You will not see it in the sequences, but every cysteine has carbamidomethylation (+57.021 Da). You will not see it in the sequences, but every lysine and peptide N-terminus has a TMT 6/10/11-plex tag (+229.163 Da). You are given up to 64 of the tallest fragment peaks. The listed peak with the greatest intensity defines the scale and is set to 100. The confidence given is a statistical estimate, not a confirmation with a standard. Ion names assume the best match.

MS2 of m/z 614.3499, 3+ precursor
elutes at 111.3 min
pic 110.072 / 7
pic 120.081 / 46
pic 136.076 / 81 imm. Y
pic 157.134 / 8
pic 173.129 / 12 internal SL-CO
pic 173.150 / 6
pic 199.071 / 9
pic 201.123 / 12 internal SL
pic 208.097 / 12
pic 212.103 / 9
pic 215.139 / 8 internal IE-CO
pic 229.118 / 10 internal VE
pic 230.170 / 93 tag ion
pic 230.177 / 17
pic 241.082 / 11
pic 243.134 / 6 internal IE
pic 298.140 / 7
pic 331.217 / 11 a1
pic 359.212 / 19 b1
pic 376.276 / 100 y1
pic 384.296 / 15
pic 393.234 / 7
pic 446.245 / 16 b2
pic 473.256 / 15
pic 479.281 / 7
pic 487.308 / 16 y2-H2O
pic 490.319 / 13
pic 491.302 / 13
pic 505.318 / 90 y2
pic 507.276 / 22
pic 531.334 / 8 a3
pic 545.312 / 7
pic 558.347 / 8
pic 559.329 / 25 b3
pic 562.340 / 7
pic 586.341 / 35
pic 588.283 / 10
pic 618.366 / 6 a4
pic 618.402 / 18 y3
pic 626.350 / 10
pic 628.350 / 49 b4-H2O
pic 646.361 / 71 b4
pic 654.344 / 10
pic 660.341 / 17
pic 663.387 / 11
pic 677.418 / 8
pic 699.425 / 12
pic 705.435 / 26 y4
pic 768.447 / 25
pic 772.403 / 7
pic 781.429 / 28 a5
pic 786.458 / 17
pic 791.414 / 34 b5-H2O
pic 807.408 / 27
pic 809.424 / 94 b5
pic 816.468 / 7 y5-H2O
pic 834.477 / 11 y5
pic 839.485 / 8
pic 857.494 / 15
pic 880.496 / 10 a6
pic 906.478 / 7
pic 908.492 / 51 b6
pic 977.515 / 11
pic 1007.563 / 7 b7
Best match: ESLSYVVESIEK
Estimated probability: 0.99
Formula: C77[13C]8H139N15[15N]2O27
Mass error: +2.3 ppm
Intensity explained: 66%
Bond coverage: 11 of 11
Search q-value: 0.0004
Taxon: Homo sapiens
Observed mass: 1840.028 Da

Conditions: The sample was taken from Homo sapiens. Sample details: run type: fraction series; material: cells; fraction: 4. Proteolysis was carried out with trypsin. The instrument was Q Exactive HF, and the fragmentation method was HCD.